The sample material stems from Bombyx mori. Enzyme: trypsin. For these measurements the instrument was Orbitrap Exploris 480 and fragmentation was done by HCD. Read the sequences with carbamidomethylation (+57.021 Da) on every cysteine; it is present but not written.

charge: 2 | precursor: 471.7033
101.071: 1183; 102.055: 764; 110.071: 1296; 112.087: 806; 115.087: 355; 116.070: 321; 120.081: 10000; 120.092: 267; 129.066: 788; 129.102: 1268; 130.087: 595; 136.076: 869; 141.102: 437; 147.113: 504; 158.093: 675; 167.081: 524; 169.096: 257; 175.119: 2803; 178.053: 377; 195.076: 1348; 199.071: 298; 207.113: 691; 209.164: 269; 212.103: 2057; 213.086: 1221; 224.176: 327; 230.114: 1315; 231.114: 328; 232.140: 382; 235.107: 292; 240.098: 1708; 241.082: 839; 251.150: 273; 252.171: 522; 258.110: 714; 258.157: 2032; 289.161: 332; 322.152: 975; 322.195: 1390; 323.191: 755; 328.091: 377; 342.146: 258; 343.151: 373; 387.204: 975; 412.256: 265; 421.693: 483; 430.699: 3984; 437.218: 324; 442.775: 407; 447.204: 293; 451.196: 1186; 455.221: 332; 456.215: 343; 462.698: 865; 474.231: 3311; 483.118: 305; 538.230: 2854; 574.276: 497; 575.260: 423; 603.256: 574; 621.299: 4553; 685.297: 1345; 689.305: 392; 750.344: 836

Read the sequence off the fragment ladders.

Precursor at m/z 471.7033 and 2+, hence neutral mass 941.392 Da.

The y-ion series, read from the C-terminus, with a start of 19.018 (water plus a proton):
y1 175.119: +156.101 = R
y2 322.152: +147.033 = M(+15.99)
y3 451.196: +129.044 = E
y4 538.230: +87.034 = S
y5 685.297: +147.067 = F
How far from the last y ion to MH+? 257.10 = tentatively A + W, or C(+57.02) + P, or E + Q, order unknown

Putting the steps together: [257.10 Da]FSEM[Oxidation]R. This is not a full sequence.

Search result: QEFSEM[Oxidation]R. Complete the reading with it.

The gap of 257.10 is QE, calculated 257.101.
Peptide mass: 941.391 Da (calculated).

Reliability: 99%
Fragment ions: 101.071 (a1), 102.055 (E immonium), 112.087 (R-NH3 immonium), 120.081 (F immonium), 158.093 (y1-NH3), 175.119 (y1), 230.114 (a2), 240.098 (b2-H2O), 241.082 (b2-NH3), 258.110 (b2), 258.157 (y2-CH4SO), 322.152 (y2), 343.151 (y5(2+)), 451.196 (y3), 462.698 (prec-H2O(2+)), 474.231 (y4-CH4SO), 538.230 (y4), 621.299 (y5-CH4SO), 685.297 (y5), 750.344 (y6-CH4SO)